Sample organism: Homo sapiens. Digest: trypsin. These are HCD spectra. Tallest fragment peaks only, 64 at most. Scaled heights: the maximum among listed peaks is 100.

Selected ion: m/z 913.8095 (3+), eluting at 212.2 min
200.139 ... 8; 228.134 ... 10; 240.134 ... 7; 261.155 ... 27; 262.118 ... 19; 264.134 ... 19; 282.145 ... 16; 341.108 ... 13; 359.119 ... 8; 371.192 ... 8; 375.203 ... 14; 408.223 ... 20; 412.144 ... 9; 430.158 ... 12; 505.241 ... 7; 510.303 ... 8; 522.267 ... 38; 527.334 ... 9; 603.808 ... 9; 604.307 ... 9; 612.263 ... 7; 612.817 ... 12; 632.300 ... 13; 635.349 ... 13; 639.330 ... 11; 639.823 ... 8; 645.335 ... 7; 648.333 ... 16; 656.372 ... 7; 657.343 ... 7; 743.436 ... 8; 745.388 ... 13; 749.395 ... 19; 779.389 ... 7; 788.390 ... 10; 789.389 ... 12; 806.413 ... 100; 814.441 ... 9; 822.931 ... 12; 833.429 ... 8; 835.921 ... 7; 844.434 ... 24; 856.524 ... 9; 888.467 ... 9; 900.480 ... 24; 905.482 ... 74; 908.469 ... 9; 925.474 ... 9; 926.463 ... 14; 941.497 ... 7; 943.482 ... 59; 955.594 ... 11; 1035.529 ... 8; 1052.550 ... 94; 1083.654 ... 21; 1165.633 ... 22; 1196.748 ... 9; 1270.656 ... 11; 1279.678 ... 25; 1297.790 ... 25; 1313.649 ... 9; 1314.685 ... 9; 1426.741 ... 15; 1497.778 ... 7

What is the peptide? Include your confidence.
- (+43.01)-KQKVEGTEPTTAFNLFVGNLNFNK (almost certain)

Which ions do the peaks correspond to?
[(200.139, "internal-NL-CO"), (228.134, "internal-NL"), (261.155, "y_2"), (262.118, "internal-FN"), (371.192, "internal-PTTA"), (375.203, "y_6^2"), (408.223, "y_3"), (505.241, "y_4-NH3"), (510.303, "b_4-NH3"), (522.267, "y_4"), (527.334, "b_4"), (612.817, "b_11-H2O^2"), (632.300, "internal-PTTAFN"), (635.349, "y_5"), (648.333, "b_12-H2O^2"), (656.372, "b_5"), (657.343, "b_12^2"), (749.395, "y_6"), (789.389, "y_7-NH3"), (806.413, "y_7"), (814.441, "b_7"), (835.921, "b_15-NH3^2"), (844.434, "b_15^2"), (905.482, "y_8"), (925.474, "b_8-H2O"), (926.463, "b_8-NH3"), (943.482, "b_8"), (1035.529, "y_9-NH3"), (1052.550, "y_9"), (1165.633, "y_10"), (1279.678, "y_11"), (1426.741, "y_12"), (1497.778, "y_13")]

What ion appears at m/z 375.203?
mz=375.203; ion=y_6^2; description=the last 6 residues (NLNFNK), charge 2+

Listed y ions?
y2, y3, y4, y5, y6, y7, y8, y9, y10, y11, y12 and y13.

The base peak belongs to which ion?
The peak at m/z 806.413 belongs to y_7, i.e. the last 7 residues (GNLNFNK), charge 1+.